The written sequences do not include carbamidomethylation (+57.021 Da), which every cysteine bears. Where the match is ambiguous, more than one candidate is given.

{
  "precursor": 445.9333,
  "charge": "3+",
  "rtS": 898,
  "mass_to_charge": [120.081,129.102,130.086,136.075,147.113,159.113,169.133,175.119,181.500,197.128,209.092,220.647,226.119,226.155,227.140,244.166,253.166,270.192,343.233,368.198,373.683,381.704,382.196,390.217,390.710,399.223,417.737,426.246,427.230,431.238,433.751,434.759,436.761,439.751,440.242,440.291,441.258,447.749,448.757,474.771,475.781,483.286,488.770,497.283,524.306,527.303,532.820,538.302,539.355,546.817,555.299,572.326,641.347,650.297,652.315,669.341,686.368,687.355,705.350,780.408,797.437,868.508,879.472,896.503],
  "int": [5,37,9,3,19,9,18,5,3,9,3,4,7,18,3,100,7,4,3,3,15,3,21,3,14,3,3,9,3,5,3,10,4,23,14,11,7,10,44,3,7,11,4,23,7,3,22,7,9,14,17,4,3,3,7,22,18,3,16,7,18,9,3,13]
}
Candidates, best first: {"LRGNNNKVPVPK": "confident"}
Modifications: none
Chemical formula: C58H102N20O16
Theoretical neutral mass: 1334.7783 Da
Precursor error: -0.1 ppm
Explained intensity: 70%
Bonds covered: 9 of 11
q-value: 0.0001
From protein: Uncharacterized protein (KIW84_024496, A0A9D5B7S8)
Protein positions: 152-163
Organism: Pisum sativum
Measured neutral mass: 1334.778 Da
Order not shown by the fragments: L1-R2, G3-N4
Peak annotations: y2 (244.166) | b8²⁺ (448.757) | y1-H2O (129.102) | b8-H2O²⁺ (439.751) | b9²⁺ (497.283) | b6 (669.341) | y1 (147.113) | b7 (797.437) | internal VP-CO (169.133) | y2-H2O (226.155) | b5 (555.299) | b7-NH3²⁺ (390.710) | b8-NH3²⁺ (440.242) | b10²⁺ (546.817) | b8 (896.503) | y4 (440.291) | y1-NH3 (130.086) | y5 (539.355) | internal VP (197.128) | a8 (868.508) | b4 (441.258) | b2-NH3 (253.166) | b10-NH3²⁺ (538.302) | b6-NH3 (652.315) | b7-NH3 (780.408) | b2 (270.192) | b9-NH3²⁺ (488.770) | y4²⁺ (220.647) | a6 (641.347) | a5 (527.303) | b7-H2O²⁺ (390.217) | b7²⁺ (399.223) | y2-NH3 (227.140) | y3 (343.233) | b8-NH3 (879.472)

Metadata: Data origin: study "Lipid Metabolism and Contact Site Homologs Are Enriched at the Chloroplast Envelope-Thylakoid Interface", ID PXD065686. Material from Lathyrus oleraceus was analysed. Experimental condition: material: chloroplast membrane fraction; extract: sucrose gradient membrane fraction, in-gel tryptic digest. Digestion enzyme: trypsin. These spectra were measured on Orbitrap Eclipse.